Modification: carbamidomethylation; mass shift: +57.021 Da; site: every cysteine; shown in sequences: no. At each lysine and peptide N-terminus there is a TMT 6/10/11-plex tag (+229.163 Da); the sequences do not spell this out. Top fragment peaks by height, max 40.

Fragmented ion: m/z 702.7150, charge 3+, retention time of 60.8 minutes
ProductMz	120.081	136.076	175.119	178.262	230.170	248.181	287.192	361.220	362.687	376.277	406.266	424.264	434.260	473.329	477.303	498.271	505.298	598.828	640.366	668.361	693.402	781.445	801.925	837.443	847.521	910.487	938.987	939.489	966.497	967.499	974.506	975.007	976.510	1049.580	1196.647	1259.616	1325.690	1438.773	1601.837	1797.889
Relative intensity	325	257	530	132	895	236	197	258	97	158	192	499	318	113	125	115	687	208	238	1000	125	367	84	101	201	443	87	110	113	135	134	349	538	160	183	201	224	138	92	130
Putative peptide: GFAYIEFSDKESVR (prob. 0.99)
Mods: only the fixed ones
Elemental formula: C91[13C]8H150N20[15N]2O28
Theoretical neutral mass: 2105.1199 Da
Precursor error: +1.6 ppm
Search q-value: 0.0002
Stretches of unproven order: S8-D9, K10-E11, S12-V13
Annotation: {"imm. F": 120.08, "imm. Y": 136.08, "y1": 175.12, "tag ion": 230.17, "b1": 287.19, "y3": 361.22, "a2": 406.27, "y5^2+": 424.26, "b2": 434.26, "a3": 477.30, "b3": 505.30, "y8^2+": 598.83, "a4": 640.37, "b4": 668.36, "b5": 781.45, "y5": 847.52, "b6": 910.49, "y7": 1049.58, "y8": 1196.65, "b9": 1259.62, "y9": 1325.69, "y10": 1438.77, "y11": 1601.84}

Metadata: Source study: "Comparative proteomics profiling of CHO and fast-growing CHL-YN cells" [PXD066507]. Species sampled: Cricetulus griseus. Conditions of this sample: tmt channels: CHO-K1-IgG cells, CHL-YN-IgG cells, lung tissue (triplicates); fraction: 12. The enzyme used for digestion was trypsin. These are HCD spectra acquired on Orbitrap Fusion Lumos.